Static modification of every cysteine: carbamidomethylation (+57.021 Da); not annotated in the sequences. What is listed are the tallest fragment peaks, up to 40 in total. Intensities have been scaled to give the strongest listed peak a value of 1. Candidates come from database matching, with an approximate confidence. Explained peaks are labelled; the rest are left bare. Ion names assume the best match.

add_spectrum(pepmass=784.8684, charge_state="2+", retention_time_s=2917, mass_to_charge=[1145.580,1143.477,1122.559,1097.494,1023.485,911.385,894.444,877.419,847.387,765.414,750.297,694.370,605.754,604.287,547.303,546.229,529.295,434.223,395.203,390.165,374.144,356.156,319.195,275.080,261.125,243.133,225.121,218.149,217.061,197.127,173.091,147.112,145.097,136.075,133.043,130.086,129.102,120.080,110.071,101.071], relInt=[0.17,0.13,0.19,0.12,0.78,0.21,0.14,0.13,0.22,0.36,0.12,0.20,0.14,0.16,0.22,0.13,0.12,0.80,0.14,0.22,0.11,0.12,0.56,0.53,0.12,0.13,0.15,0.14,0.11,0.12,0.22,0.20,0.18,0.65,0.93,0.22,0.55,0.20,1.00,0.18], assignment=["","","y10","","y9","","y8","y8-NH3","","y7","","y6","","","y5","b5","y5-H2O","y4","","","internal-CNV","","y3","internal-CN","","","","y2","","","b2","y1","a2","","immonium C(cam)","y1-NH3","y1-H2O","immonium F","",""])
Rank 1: TACNVEEAFIN[+0.9840]TAK [99%]
Elemental formula: C66H105N17O25S
Monoisotopic mass: 1567.7188 Da
Bonds covered: 11 of 13
From protein: Ras-related protein Rab-2B (RAB2B, Q8WUD1)
Taxon: Homo sapiens
Observed mass: 1567.722 Da
Order taken from the database: T1-A2, C3-N4

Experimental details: Sample origin: Homo sapiens. Digestion protease: trypsin. The method of fragmentation was HCD.